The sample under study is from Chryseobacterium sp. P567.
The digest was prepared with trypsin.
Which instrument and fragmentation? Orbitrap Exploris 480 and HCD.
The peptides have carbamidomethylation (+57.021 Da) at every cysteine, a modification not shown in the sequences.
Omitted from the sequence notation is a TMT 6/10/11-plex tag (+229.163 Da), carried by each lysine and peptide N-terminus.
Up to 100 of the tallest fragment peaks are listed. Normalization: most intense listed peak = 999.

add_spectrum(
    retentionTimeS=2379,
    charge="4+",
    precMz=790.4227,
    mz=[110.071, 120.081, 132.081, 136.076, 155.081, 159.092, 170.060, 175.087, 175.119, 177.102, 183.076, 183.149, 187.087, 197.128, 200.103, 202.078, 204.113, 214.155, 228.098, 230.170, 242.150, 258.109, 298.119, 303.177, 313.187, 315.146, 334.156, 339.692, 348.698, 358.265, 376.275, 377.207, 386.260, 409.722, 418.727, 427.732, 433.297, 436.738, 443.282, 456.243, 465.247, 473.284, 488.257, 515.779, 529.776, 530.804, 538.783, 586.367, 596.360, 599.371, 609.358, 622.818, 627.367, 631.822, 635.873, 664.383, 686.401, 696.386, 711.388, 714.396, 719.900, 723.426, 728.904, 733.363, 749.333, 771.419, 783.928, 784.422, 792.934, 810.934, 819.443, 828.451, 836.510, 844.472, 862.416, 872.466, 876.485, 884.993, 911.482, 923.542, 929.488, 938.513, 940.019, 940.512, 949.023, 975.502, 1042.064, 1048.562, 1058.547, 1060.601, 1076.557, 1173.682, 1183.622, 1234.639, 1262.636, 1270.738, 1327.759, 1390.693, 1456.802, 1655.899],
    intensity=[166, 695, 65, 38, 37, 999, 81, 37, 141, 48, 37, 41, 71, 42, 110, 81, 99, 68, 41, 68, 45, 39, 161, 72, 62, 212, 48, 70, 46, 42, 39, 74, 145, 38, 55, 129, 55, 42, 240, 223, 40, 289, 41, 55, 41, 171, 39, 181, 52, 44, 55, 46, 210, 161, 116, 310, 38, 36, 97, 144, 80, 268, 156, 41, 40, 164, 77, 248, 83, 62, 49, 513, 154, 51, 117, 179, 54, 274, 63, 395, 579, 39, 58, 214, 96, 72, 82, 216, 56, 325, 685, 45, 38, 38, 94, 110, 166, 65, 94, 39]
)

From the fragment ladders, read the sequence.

The precursor has m/z 790.4227 and charge 4+, which gives a neutral mass of 3157.662 Da.

y ions in order from the C-terminus, measured from water plus a proton (19.018):
y1 175.119: +156.101 = R
y2 303.177: +128.058 = Q
y4 473.284: +170.107 = maybe A + V, or G + L/I; order not shown
y5 586.367: +113.083 = L/I
y6 723.426: +137.059 = H
y7 836.510: +113.084 = L/I
y8 923.542: +87.032 = S
y9 1060.601: +137.059 = H
y10 1173.682: +113.081 = L/I
y11 1270.738: +97.056 = P
y12 1327.759: +57.021 = G
y13 1456.802: +129.043 = E
y15 1655.899: +199.097 = maybe A + Q; order not shown
The gap from the last y ion to the whole peptide (MH+) is 1502.77, which corresponds to a gap (residues unknown)

b series from the N-terminal end, starting value H+ (1.007):
b? 386.260: +385.253 = maybe R, or G + V, after taking off the terminal +229.16; order not shown
b? 443.282: +57.022 = G
b? 627.367: +184.085 = maybe P + S; order not shown
b? 714.396: +87.029 = S
b? 771.419: +57.023 = G
b? 872.466: +101.047 = T
b? 929.488: +57.022 = G
b? 1076.557: +147.069 = F
b? 1262.636: +186.079 = W
b? 1390.693: +128.057 = Q

The complement of y 1655.899 lies 113.08 from b 1390.693: L/I

Combined: {385.253}G{184.085}SGTGFWQL{199.097}EGPLHSLHL{170.107}QR. These steps give only the mass of each gap. L = Leu or Ile.

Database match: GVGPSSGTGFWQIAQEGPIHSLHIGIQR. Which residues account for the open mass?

[+229.1629]-GV accounts for the 385.253 gap (calc. 385.253).
PS accounts for the 184.085 gap (calc. 184.085).
AQ accounts for the 199.097 gap (calc. 199.096).
GI accounts for the 170.107 gap (calc. 170.106).
Whole peptide: calculated 3157.662 Da, measured 3157.662.

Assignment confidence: 0.99
Assigned peaks: 175.119 y1; 303.177 y2; 473.284 y4; 586.367 y5; 723.426 y6; 836.510 y7; 923.542 y8; 1060.601 y9; 530.804 y9^2; 1173.682 y10; 1270.738 y11; 635.873 y11^2; 1327.759 y12; 664.383 y12^2; 1456.802 y13; 728.904 y13^2; 792.934 y14^2; 1655.899 y15; 828.451 y15^2; 884.993 y16^2; 949.023 y17^2; 1042.064 y18^2; 386.260 b2; 443.282 b3; 627.367 b5; 714.396 b6; 771.419 b7; 872.466 b8; 929.488 b9; 1076.557 b10; 1262.636 b11; 1390.693 b12; 719.900 y13-18^2; 783.928 y14-18^2; 784.422 y14-17^2; 819.443 y15-18^2; 876.485 y16-17^2; 940.019 y17-18^2; 940.512 y17-17^2; 609.358 b5-18; 696.386 b6-18; 911.482 b9-18; 1058.547 b10-18; 358.265 a2; 599.371 a5; 686.401 a6; 844.472 a8; 1048.562 a10; 1234.639 a11; 155.081 internal GP; 200.103 internal AQ; 214.155 internal QI-28; 242.150 internal QI; 258.109 internal QE; 313.187 internal QIA; 315.146 internal WQ; 334.156 internal FW; 110.071 H immonium; 120.081 F immonium; 159.092 W immonium; 230.170 tag ion